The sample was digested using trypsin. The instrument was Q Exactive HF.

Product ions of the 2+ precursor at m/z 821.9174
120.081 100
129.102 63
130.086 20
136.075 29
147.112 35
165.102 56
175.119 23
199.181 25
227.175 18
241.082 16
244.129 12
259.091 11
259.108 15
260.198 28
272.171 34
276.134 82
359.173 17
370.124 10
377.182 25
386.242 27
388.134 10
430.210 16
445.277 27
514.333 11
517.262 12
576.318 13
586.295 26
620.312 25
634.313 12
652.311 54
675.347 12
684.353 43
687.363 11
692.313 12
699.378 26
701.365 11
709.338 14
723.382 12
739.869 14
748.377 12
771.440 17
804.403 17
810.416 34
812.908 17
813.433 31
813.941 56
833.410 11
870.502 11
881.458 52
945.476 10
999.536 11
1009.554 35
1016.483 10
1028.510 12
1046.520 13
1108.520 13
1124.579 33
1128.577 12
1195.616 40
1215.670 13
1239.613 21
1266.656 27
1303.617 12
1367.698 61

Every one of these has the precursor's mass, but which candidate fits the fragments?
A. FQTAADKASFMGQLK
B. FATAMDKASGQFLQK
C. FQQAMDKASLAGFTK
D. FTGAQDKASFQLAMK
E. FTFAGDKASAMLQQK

A
Tally of matched b and y ions: 18 for A, 3 for B, 6 for C, 4 for D and 2 for E.

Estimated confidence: firm
Fragment ions: 120.081 is Imm-F, 129.102 is y1-H2O, 130.086 is y1-NH3, 147.112 is y1, 244.129 is internal-DK, 259.108 is b2-NH3, 260.198 is y2, 276.134 is b2, 359.173 is b3-H2O, 377.182 is b3, 430.210 is b4-H2O, 445.277 is y4, 576.318 is y5, 675.347 is y13-H2O++, 684.353 is y13++, 692.313 is b13++, 723.382 is y6, 739.869 is b14-H2O++, 748.377 is y14++, 810.416 is y7, 812.908 is precursor-H2O++, 833.410 is b8, 881.458 is y8, 1009.554 is y9, 1124.579 is y10, 1195.616 is y11, 1266.656 is y12, 1367.698 is y13
Probably co-isolated: LINPNM[+15.9949]M[+15.9949]VLGQEPR (2+), giving 175.119 is y1, 227.175 is b2, 272.171 is y2, 586.295 is y5, 699.378 is y6, 945.476 is y8, 1303.617 is y11